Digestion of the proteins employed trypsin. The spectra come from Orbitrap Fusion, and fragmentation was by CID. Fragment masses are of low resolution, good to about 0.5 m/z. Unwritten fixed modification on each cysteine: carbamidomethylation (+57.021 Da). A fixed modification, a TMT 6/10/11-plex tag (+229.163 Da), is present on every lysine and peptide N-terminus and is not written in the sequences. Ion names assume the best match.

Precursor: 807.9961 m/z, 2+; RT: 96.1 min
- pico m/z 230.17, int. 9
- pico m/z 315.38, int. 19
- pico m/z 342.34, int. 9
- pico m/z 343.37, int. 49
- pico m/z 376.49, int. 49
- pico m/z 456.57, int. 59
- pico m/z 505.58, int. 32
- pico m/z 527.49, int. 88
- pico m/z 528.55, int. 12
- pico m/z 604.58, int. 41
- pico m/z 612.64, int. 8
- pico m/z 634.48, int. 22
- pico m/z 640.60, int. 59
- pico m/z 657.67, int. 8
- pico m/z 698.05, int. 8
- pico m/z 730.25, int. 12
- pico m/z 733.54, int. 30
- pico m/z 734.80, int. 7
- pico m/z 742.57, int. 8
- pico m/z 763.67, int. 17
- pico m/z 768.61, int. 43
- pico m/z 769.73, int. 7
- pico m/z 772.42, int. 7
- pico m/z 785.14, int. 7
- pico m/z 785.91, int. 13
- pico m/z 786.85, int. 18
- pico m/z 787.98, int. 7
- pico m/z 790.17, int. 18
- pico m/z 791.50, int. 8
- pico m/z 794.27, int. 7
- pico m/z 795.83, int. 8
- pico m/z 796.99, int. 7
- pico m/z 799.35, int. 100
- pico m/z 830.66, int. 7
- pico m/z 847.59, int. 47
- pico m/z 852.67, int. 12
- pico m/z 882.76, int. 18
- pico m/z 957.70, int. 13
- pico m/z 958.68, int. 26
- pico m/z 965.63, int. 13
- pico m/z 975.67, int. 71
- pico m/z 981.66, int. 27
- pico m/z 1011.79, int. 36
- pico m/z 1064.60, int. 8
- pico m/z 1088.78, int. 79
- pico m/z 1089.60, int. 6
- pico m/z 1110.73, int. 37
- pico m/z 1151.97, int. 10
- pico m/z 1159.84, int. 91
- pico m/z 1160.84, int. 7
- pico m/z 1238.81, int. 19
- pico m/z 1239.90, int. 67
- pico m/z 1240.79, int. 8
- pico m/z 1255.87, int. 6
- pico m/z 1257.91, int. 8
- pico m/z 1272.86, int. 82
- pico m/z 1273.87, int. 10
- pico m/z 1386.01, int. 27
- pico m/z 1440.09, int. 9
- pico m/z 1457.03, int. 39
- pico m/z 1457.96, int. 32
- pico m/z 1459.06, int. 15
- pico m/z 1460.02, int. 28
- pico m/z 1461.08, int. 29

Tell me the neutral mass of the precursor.
1613.978 Da, obtained as 2 × (m/z − 1.00728).

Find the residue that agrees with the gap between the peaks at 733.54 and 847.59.
The difference is 114.05, which corresponds to asparagine (N), residue mass 114.04.

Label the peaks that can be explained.
- 315.38: a1+
- 343.37: b1+
- 376.49: y1+
- 456.57: b2+
- 505.58: y2+
- 527.49: b3+
- 528.55: b3+ isotope
- 604.58: y3+
- 612.64: a4+
- 640.60: b4+
- 733.54: y4+
- 768.61: b5+
- 769.73: b5+ isotope
- 799.35: prec-H2O++
- 830.66: y5-NH3+
- 847.59: y5+
- 882.76: b6+
- 957.70: y6-H2O+
- 958.68: y6-NH3+
- 975.67: y6+
- 1011.79: b7+
- 1088.78: y7+
- 1089.60: y7+ isotope
- 1110.73: b8+
- 1159.84: y8+
- 1160.84: y8+ isotope
- 1239.90: b9+
- 1240.79: b9+ isotope
- 1255.87: y9-NH3+
- 1272.86: y9+
- 1273.87: y9+ isotope

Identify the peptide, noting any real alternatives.
ILAIQNEVEK [almost certain]

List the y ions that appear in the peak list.
y1, y2, y3, y4, y5, y6, y7, y8 and y9.